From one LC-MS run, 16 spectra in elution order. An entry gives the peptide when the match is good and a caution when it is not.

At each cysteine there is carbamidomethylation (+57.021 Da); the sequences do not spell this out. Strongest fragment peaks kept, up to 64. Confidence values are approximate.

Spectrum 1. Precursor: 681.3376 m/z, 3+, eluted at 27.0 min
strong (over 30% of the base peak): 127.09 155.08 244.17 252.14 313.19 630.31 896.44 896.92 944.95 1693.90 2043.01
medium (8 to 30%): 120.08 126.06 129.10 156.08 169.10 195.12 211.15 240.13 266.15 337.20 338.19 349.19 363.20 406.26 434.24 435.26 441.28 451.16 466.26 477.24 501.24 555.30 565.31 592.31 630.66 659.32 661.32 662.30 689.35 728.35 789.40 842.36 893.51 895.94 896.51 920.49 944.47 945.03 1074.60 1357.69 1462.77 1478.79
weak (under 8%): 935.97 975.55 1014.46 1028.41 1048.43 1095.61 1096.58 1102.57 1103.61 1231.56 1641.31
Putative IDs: {"GPPPPAAPSAPLFSTDKS(ph)PK": "strong"}
Matched intensity: 32%
Bond coverage: 5 of 19
Peak assignments: 120.08: imm F; 127.09: a2+; 129.10: y1-H2O+; 155.08: b2+; 240.13: internal PAA; 244.17: y2+; 252.14: b3+; 313.19: y3-H3PO4+; 349.19: b4+; 441.28: y4-H3PO4+; 466.26: internal PSAPL; 661.32: internal PLFSTD; 842.36: y7+; 895.94: y17++; 944.47: y18++

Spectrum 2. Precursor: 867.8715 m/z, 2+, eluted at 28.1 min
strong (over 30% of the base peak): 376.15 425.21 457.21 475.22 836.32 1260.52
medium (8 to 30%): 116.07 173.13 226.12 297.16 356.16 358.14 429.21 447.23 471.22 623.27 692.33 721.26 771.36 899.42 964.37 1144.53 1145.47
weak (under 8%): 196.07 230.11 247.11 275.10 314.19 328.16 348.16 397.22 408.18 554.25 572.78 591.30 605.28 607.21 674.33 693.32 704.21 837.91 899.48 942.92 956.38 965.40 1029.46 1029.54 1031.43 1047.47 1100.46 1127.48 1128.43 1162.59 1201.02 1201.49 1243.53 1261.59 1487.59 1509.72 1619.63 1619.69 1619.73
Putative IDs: {"(pyro)-QYTVPQAQPST(ph)PSGNP": "strong", "(pyro)-QYTVPQAQPS(ph)TPSGNP": "very weak"}
Matched intensity: 75%
Bond coverage: 8 of 15
Peak assignments, assuming the first: 116.07: y1+; 226.12: internal PQ; 230.11: y2+; 247.11: a2+; 275.10: b2+; 328.16: internal QAQ; 348.16: a3+; 356.16: y4-H2O+; 358.14: b3-H2O+; 376.15: b3+; 425.21: internal PQAQ; 447.23: a4+; 457.21: b4-H2O+; 471.22: y5+; 475.22: b4+; 554.25: b5-H2O+; 607.21: internal PST(ph)PSG; 721.26: y7-H2O+; 771.36: b7+; 836.32: y8+; 899.42: b8+; 964.37: y9+; 1145.47: y11-H2O+; 1260.52: y12+; 1619.69: b15+

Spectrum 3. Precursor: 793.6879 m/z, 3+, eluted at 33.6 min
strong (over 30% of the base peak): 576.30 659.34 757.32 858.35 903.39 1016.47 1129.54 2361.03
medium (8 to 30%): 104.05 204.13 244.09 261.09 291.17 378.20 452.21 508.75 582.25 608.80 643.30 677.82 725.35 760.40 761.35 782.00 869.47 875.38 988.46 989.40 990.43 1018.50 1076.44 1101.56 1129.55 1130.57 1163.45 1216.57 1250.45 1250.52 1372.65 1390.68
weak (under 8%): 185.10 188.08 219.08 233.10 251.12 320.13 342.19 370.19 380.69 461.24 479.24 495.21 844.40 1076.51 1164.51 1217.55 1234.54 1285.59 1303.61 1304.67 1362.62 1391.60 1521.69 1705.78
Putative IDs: {"MEEERVELLSSSMTT(ph)PTSSGK": "very strong"}
Matched intensity: 67%
Bond coverage: 14 of 20
Peak assignments: 104.05: imm M; 204.13: y2+; 219.08: internal SM; 233.10: a2+; 261.09: b2+; 291.17: y3+; 320.13: internal SMT; 378.20: y4+; 380.69: y8-H3PO4++; 461.24: y5-H2O+; 479.24: y5+; 495.21: y9++; 508.75: b8++; 576.30: y6+; 608.80: b10++; 659.34: y7-H3PO4+; 757.32: y7+; 761.35: b13++; 858.35: y8+; 903.39: b7+; 989.40: y9+; 1016.47: b8+; 1076.44: y10+; 1101.56: a9+; 1129.55: b9+; 1163.45: y11+; 1216.57: b10+; 1285.59: b11-H2O+; 1303.61: b11+; 1372.65: b12-H2O+; 1521.69: b13+; 1705.78: b15-H3PO4+

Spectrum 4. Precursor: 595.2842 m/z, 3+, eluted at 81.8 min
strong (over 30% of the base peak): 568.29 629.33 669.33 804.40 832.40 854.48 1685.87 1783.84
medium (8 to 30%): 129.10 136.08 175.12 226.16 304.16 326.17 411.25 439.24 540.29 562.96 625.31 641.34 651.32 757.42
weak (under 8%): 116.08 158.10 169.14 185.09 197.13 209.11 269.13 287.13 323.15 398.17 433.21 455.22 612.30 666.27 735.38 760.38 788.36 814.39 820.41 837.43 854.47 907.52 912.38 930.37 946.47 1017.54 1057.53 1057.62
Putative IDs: {"S(ph)RGGVETYPKPVEER": "very strong"}
Matched intensity: 59%
Bond coverage: 7 of 14
Peak assignments: 136.08: imm Y; 158.10: y1-NH3+; 169.14: internal PV-CO; 175.12: y1+; 197.13: internal PV; 226.16: internal PK; 287.13: y2-NH3+; 304.16: y2+; 326.17: internal PVE; 433.21: y3+; 439.24: b5-H3PO4+; 568.29: b6-H3PO4+; 612.30: y5-NH3+; 629.33: y5+; 669.33: b7-H3PO4+; 757.42: y6+; 832.40: b8-H3PO4+; 854.47: y7+; 912.38: b8-H2O+; 930.37: b8+; 1017.54: y8+; 1057.53: b10-H3PO4+; 1783.84: precursor+

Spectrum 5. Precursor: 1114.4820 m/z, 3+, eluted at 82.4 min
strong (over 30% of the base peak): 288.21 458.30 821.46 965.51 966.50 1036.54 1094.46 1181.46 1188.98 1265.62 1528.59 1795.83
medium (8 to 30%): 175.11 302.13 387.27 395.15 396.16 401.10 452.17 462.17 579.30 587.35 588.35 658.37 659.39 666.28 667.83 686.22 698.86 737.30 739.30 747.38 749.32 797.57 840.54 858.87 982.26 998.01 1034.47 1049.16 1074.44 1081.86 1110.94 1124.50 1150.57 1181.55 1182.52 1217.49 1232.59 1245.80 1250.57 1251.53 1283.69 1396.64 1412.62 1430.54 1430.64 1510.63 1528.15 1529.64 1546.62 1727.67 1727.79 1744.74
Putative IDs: {"(pyro)-QGT(ph)EADTATHVSSPTPTSNMDNAGSYAEAVLR": "weak", "(pyro)-QGTEADTATHVSS(ph)PTPTSNMDNAGSYAEAVLR": "very weak", "(pyro)-QGTEADTATHVS(ph)SPTPTSNMDNAGSYAEAVLR": "very weak", "(pyro)-QGTEADT(ph)ATHVSSPTPTSNMDNAGSYAEAVLR": "very weak"}
Peak assignments, assuming the first: 288.21: y2+; 387.27: y3+; 452.17: b5-H3PO4+; 458.30: y4+; 587.35: y5+; 821.46: y7+; 965.51: y9+; 1036.54: y10+; 1150.57: y11+; 1188.98: b23++; 1217.49: b24++; 1265.62: y12+; 1396.64: y13+; 1528.59: b15-H2O+; 1546.62: b15+; 1727.67: b17-NH3+; 1744.74: b17+; 1795.83: y17+

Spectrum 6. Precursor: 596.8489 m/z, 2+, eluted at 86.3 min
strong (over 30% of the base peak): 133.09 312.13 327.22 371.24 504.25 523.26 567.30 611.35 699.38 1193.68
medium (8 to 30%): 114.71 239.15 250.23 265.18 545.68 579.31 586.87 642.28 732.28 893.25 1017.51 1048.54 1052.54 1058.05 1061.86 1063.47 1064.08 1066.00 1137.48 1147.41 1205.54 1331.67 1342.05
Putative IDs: {"QQGVPGVRPVR": "weak"}
Peak assignments: 371.24: y3+; 567.30: b6+

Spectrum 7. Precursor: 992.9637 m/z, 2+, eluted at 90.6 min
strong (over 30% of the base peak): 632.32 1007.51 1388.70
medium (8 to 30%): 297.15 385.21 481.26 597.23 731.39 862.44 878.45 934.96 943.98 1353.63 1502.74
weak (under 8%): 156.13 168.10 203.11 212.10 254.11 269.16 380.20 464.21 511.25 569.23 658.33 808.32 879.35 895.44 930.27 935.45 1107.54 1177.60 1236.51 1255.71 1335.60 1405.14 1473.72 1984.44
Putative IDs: {"TTS(ph)LNPNAVEFVPSCLR": "moderate", "T(ph)TSLNPNAVEFVPSCLR": "very weak", "TT(ph)SLNPNAVEFVPSCLR": "very weak"}
Peak assignments, assuming the first: 203.11: b2+; 212.10: internal NP; 385.21: b4-H3PO4+; 511.25: internal PNAVE; 597.23: b5+; 632.32: y5+; 731.39: y6+; 808.32: b7+; 878.45: y7+; 879.35: b8+; 943.98: precursor-H3PO4++; 1007.51: y8+; 1177.60: y10+; 1236.51: b11-H2O+; 1335.60: b12-H2O+; 1353.63: b12+; 1388.70: y12+; 1502.74: y13+

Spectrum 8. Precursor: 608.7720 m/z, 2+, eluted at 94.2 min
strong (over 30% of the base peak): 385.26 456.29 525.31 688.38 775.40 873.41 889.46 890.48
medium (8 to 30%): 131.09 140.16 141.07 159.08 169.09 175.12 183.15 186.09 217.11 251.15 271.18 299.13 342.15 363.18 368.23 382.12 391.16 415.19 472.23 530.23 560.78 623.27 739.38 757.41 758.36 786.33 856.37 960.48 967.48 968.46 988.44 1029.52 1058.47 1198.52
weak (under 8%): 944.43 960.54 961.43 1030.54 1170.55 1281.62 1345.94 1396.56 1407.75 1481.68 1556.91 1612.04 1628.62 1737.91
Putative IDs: {"ASANSYS(ph)APIR": "very strong"}
Matched intensity: 54%
Bond coverage: 4 of 10
Peak assignments: 141.07: b2-H2O+; 159.08: b2+; 175.12: y1+; 271.18: y2-NH3+; 368.23: y3-NH3+; 385.26: y3+; 456.29: y4+; 525.31: y5-H3PO4+; 688.38: y6-H3PO4+; 775.40: y7-H3PO4+; 856.37: y7-NH3+; 889.46: y8-H3PO4+; 944.43: b10-H3PO4+; 960.48: y9-H3PO4+; 1058.47: y9+

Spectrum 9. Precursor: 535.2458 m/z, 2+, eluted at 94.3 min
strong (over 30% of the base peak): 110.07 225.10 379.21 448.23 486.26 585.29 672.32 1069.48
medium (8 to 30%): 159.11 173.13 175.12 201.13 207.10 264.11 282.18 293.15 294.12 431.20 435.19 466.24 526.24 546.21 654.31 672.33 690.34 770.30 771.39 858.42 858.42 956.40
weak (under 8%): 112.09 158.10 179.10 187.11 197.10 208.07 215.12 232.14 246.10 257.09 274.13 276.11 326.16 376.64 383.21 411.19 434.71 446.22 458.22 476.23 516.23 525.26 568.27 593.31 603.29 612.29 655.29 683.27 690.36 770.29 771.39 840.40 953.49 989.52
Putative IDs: {"LSVSHS(ph)FGR": "very strong"}
Matched intensity: 68%
Bond coverage: 8 of 8
Peak assignments: 110.07: imm H; 158.10: y1-NH3+; 159.11: internal SV-CO; 173.13: a2+; 175.12: y1+; 187.11: internal SV; 201.13: b2+; 225.10: internal SH; 232.14: y2+; 282.18: b3-H2O+; 293.15: y5-H3PO4++; 376.64: y6-H2O++; 379.21: y3+; 435.19: y7++; 448.23: y4-H3PO4+; 486.26: precursor-H3PO4++; 526.24: precursor-H2O++; 546.21: y4+; 585.29: y5-H3PO4+; 593.31: b6-H3PO4+; 672.32: y6-H3PO4+; 683.27: y5+; 770.30: y6+; 771.39: y7-H3PO4+; 858.42: y8-H3PO4+; 956.40: y8+; 1069.48: precursor+

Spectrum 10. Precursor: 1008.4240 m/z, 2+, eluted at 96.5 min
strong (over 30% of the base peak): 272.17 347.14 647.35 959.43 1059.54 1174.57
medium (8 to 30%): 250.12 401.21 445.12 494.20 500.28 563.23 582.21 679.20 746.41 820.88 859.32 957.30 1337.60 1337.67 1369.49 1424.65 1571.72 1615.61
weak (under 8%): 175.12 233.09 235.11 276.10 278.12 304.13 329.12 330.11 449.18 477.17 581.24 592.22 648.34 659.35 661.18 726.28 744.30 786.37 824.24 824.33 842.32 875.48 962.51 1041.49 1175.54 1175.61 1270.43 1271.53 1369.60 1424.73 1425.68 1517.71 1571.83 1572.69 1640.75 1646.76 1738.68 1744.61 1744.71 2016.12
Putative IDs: {"NYS(ph)FSYDPSEVFVEPR": "very strong"}
Matched intensity: 79%
Bond coverage: 12 of 15
Peak assignments: 175.12: y1+; 235.11: internal FS; 250.12: a2+; 272.17: y2+; 347.14: b3-H3PO4+; 401.21: y3+; 445.12: b3+; 494.20: b4-H3PO4+; 500.28: y4+; 581.24: b5-H3PO4+; 647.35: y5+; 679.20: b5+; 744.30: b6-H3PO4+; 746.41: y6+; 786.37: y13++; 820.88: y14-H3PO4++; 859.32: b7-H3PO4+; 875.48: y7+; 957.30: b7+; 959.43: precursor-H3PO4++; 1059.54: y9+; 1174.57: y10+; 1270.43: b10+; 1271.53: b11-H3PO4+; 1369.49: b11+; 1424.65: y12+; 1571.72: y13+; 1615.61: b13+; 1640.75: y14-H3PO4+; 1744.71: b14+

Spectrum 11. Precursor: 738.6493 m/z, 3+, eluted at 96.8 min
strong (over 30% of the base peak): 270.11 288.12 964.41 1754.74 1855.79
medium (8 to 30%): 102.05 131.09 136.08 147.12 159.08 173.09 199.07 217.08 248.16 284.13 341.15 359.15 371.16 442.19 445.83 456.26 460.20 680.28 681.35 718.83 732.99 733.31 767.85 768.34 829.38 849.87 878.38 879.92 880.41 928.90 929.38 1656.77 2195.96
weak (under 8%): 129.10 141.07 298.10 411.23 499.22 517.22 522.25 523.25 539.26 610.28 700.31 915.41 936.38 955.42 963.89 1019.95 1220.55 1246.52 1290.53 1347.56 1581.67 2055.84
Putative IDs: {"ASEATGYTQDRAS(ph)DAAQYTK": "weak", "ASEATGYT(ph)QDRASDAAQYTK": "very weak"}
Peak assignments, assuming the first: 102.05: imm E; 129.10: y1-H2O+; 136.08: imm Y; 141.07: b2-H2O+; 159.08: b2+; 173.09: internal AT; 199.07: internal SE-H2O; 217.08: internal SE; 248.16: y2+; 270.11: b3-H2O+; 288.12: b3+; 341.15: b4-H2O+; 359.15: b4+; 411.23: y3+; 442.19: b5-H2O+; 460.20: b5+; 499.22: b6-H2O+; 517.22: b6+; 522.25: y4-NH3+; 680.28: b7+; 681.35: y6+; 732.99: precursor-NH3+++; 955.42: y17-NH3++; 1656.77: y15-H3PO4+; 1754.74: y15+; 1855.79: y16+; 2055.84: y18+

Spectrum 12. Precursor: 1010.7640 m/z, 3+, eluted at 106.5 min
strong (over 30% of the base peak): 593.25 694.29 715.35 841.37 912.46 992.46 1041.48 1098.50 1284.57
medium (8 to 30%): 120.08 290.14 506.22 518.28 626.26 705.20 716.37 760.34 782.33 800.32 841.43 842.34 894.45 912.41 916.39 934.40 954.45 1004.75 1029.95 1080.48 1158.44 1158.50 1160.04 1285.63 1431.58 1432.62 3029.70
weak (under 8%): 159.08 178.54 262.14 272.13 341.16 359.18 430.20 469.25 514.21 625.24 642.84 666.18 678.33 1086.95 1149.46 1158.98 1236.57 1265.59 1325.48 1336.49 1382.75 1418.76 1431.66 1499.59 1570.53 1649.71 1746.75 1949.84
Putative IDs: {"SAAEAERPGSSGSGSTS(ph)FWGSIFTSSEDR": "very weak", "SAAEAERPGS(ph)SGSGSTSFWGSIFTSSEDR": "very weak", "SAAEAERPGSS(ph)GSGSTSFWGSIFTSSEDR": "very weak", "SAAEAERPGSSGS(ph)GSTSFWGSIFTSSEDR": "very weak"}
Peak assignments, assuming the first: 120.08: imm F; 159.08: b2+; 272.13: y2-H2O+; 290.14: y2+; 430.20: b5+; 506.22: y4+; 593.25: y5+; 694.29: y6+; 715.35: b7+; 800.32: b17++; 841.37: y7+; 954.45: y8+; 1004.75: precursor-H2O+++; 1041.48: y9+; 1080.48: y10-H2O+; 1086.95: b22-NH3++; 1098.50: y10+; 1149.46: y22-H2O++; 1284.57: y11+; 1431.66: y12+; 1432.62: b16+

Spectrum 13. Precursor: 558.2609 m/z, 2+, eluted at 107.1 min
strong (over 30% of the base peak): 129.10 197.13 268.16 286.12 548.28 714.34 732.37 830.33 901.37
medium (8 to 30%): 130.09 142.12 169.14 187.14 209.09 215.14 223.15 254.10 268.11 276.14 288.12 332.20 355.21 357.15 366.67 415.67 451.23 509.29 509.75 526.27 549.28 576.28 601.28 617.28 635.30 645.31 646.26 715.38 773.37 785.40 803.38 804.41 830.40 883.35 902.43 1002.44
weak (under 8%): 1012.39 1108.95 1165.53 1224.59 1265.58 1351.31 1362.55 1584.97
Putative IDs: {"LTAPSS(ph)FANK": "strong", "LTAPS(ph)SFANK": "very weak"}
Matched intensity: 38%
Bond coverage: 4 of 9
Peak assignments, assuming the first: 130.09: y1-NH3+; 187.14: a2+; 197.13: b2-H2O+; 215.14: b2+; 268.16: b3-H2O+; 332.20: y3+; 548.28: y5-H3PO4+; 646.26: y5+; 732.37: y7-H3PO4+; 901.37: y8+; 1002.44: y9+

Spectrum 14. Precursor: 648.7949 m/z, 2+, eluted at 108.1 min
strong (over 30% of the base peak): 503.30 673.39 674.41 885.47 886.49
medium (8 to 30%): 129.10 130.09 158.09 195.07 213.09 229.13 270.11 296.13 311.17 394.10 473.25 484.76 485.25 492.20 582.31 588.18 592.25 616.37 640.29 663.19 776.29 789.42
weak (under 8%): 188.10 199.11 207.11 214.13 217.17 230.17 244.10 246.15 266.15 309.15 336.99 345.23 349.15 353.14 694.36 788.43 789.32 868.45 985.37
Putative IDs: {"ETT(ph)PDGISAVAR": "strong", "ET(ph)TPDGISAVAR": "very weak"}
Matched intensity: 46%
Bond coverage: 7 of 11
Peak assignments, assuming the first: 158.09: y1-NH3+; 213.09: b2-H2O+; 229.13: y2-NH3+; 246.15: y2+; 345.23: y3+; 394.10: b3-H2O+; 484.76: y10-H3PO4++; 503.30: y5+; 616.37: y6+; 640.29: precursor-NH3++; 663.19: b6-H2O+; 673.39: y7+; 776.29: b7-H2O+; 788.43: y8+; 868.45: y9-NH3+; 885.47: y9+

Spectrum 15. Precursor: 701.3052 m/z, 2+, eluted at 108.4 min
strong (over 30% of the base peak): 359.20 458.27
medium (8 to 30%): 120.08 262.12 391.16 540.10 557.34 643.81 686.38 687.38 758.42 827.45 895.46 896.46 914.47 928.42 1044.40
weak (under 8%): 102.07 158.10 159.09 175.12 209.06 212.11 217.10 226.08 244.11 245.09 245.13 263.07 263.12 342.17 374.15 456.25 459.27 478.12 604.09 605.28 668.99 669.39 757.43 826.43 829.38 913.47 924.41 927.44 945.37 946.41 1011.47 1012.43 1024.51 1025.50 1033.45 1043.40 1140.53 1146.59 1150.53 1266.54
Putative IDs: {"FNESS(ph)AEVVPSR": "strong", "FNES(ph)SAEVVPSR": "very weak"}
Matched intensity: 56%
Bond coverage: 9 of 11
Peak assignments, assuming the first: 120.08: imm F; 175.12: y1+; 244.11: b2-H2O+; 245.09: b2-NH3+; 262.12: b2+; 342.17: y3-NH3+; 359.20: y3+; 391.16: b3+; 458.27: y4+; 557.34: y5+; 686.38: y6+; 757.43: y7+; 826.43: y8-H3PO4+; 913.47: y9-H3PO4+; 924.41: y8+; 1011.47: y9+; 1043.40: b9+

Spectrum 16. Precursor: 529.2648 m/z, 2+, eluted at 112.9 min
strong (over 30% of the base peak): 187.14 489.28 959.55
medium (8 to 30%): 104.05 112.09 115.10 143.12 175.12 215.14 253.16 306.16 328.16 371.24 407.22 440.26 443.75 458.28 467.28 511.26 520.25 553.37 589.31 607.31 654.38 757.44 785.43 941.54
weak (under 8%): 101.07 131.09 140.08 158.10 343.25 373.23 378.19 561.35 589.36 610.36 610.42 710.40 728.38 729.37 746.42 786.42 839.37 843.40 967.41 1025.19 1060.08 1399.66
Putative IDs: {"TLRS(ph)LTMR": "weak", "TLRSLT(ph)MR": "weak"}
Peak assignments, assuming the first: 104.05: imm M; 112.09: imm R-NH3; 158.10: y1-NH3+; 175.12: y1+; 187.14: a2+; 215.14: b2+; 306.16: y2+; 343.25: a3+; 371.24: b3+; 407.22: y3+; 440.26: b4-H3PO4+; 589.31: y5-H3PO4+; 785.43: b7-H3PO4+; 843.40: y6+

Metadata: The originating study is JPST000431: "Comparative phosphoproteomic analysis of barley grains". Sample details: organism: Hordeum vulgare; material: seed embryo; extract: phosphopeptide enrichment (HAMMOC). The digesting enzyme was trypsin. Data acquired on TripleTOF 5600.